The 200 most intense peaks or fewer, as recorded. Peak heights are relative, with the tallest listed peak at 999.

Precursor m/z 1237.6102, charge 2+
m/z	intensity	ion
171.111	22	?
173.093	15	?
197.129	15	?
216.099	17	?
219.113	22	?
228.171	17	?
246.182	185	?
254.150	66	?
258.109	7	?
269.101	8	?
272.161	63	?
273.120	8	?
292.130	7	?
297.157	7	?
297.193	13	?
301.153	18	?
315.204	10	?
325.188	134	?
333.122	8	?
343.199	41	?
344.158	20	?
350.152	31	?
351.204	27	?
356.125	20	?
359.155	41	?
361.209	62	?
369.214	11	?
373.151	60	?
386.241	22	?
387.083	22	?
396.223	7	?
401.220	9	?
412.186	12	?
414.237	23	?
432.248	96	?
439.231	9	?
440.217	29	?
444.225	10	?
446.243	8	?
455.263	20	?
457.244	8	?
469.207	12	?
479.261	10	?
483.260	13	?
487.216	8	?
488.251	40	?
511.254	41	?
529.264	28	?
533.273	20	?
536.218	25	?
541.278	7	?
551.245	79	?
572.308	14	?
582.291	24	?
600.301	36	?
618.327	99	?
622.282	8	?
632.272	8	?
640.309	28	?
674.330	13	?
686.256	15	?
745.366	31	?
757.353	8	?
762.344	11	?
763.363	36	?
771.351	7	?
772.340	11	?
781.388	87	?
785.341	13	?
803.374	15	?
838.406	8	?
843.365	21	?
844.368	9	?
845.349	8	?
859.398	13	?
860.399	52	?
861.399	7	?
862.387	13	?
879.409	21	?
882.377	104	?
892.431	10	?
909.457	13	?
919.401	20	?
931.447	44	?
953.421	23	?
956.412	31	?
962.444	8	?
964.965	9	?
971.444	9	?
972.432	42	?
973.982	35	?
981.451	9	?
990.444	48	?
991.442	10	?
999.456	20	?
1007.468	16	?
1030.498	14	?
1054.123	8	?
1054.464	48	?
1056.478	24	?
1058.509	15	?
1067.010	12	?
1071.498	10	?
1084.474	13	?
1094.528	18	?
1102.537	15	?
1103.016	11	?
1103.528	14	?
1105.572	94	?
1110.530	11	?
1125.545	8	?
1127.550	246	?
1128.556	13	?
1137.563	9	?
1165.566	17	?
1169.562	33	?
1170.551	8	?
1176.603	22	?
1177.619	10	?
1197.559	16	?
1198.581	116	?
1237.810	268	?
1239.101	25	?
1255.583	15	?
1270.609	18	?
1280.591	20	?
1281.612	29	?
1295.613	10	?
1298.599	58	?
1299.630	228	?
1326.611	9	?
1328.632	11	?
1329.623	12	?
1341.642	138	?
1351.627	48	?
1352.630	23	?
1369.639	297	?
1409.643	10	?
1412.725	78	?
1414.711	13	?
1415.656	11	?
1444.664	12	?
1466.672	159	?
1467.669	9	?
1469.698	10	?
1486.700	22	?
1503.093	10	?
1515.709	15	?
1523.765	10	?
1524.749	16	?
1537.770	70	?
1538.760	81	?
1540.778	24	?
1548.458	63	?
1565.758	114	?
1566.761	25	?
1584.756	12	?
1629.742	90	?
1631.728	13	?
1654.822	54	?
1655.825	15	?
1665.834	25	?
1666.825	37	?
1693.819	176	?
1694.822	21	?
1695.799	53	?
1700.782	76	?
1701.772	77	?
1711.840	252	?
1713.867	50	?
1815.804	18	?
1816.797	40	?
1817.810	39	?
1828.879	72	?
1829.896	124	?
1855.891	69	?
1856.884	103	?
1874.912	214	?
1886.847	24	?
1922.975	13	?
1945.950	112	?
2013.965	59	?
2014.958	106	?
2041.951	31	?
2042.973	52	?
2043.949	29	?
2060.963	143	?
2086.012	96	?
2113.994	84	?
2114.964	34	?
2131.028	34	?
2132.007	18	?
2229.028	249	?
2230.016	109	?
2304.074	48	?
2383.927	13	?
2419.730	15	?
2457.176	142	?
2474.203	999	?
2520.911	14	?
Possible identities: not identified
Neutral mass: 2473.206 Da

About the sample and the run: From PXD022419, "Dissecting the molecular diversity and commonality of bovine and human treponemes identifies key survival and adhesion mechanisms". Sample details: organism: Treponema phagedenis; material: cell pellet. Protease for the digest: trypsin. For these measurements the instrument was Q Exactive.